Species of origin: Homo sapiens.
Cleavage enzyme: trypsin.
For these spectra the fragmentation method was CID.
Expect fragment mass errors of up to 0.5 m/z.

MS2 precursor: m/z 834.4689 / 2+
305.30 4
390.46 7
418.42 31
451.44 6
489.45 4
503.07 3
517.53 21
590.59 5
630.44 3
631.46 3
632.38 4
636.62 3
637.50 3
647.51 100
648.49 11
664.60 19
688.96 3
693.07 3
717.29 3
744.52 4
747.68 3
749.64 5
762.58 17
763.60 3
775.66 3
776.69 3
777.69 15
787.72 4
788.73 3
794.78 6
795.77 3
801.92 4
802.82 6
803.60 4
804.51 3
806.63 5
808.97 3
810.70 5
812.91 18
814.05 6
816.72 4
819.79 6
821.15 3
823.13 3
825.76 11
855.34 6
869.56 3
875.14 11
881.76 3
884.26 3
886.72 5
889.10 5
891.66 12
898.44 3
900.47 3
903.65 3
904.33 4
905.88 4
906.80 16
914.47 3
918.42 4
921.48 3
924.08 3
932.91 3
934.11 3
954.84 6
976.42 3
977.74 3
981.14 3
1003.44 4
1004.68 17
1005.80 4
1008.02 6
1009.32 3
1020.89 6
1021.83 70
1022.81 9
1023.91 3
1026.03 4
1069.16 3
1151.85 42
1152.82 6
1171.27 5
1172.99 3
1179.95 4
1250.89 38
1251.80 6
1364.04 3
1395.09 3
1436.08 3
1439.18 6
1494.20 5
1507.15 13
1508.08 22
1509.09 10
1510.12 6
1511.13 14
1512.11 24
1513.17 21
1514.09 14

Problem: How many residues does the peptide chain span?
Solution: Residues: 12.

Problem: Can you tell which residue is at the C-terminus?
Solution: Arginine (R).

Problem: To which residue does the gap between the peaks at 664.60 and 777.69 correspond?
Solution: The gap is 113.09, which matches leucine or isoleucine (L/I), residue mass 113.08.

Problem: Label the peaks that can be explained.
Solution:
* 590.59 = y5
* 647.51 = y6
* 762.58 = y7
* 891.66 = y8
* 1004.68 = y9
* 1151.85 = y10
* 1250.89 = y11
* 418.42 = b1
* 517.53 = b2
* 664.60 = b3
* 777.69 = b4
* 906.80 = b5
* 1021.83 = b6
* 1179.95 = b8
* 744.52 = y7-H2O
* 390.46 = a1
* 636.62 = a3
* 749.64 = a4
* 825.76 = precursor-H2O^2+
* 648.49 = y6 iso1
* 763.60 = y7 iso1
* 1005.80 = y9 iso1
* 1022.81 = b6 iso1
* 1152.82 = y10 iso1
* 1251.80 = y11 iso1

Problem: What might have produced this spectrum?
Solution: [TMTpro]-LVFLEDGTSQVR - secure, 99%